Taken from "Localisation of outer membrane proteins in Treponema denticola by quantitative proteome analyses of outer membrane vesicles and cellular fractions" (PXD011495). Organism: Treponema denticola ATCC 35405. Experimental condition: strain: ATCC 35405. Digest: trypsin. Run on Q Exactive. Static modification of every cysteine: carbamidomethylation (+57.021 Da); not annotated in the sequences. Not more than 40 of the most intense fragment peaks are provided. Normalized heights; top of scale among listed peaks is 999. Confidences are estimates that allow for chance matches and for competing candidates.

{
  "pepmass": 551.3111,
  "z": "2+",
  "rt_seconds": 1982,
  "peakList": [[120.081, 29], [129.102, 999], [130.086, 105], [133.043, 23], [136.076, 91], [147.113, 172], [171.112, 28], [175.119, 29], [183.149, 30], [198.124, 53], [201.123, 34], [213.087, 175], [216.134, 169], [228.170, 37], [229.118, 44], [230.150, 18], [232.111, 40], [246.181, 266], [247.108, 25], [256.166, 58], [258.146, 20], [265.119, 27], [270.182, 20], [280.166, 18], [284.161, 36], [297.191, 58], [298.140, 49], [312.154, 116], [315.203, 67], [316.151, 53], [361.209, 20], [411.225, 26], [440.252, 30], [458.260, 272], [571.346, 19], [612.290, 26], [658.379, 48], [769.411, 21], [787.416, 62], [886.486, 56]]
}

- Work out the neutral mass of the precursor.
  Mass (neutral) 1100.608 Da, computed as (m/z − 1.00728) × 2.

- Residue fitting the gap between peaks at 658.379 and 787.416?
  Here the gap is 129.037, a match for glutamate (E) with its residue mass of 129.043.

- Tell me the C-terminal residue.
  Lysine [K].

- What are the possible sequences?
  SKVESLPDVK - almost certain, 99%

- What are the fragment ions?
  147.113  y1 +K
246.181  y2 +V
361.209  y3 +D
458.260  y4 +P
571.346  y5 +L
658.379  y6 +S
787.416  y7 +E
886.486  y8 +V
216.134  b2 +SK
315.203  b3 +V
129.102  y1-H2O
130.086  y1-NH3
228.170  y2-H2O
440.252  y4-H2O
769.411  y7-H2O
198.124  b2-H2O
297.191  b3-H2O
201.123  internal SL
213.087  internal PD
229.118  internal VE
298.140  internal VES-H2O
312.154  internal PDV
316.151  internal VES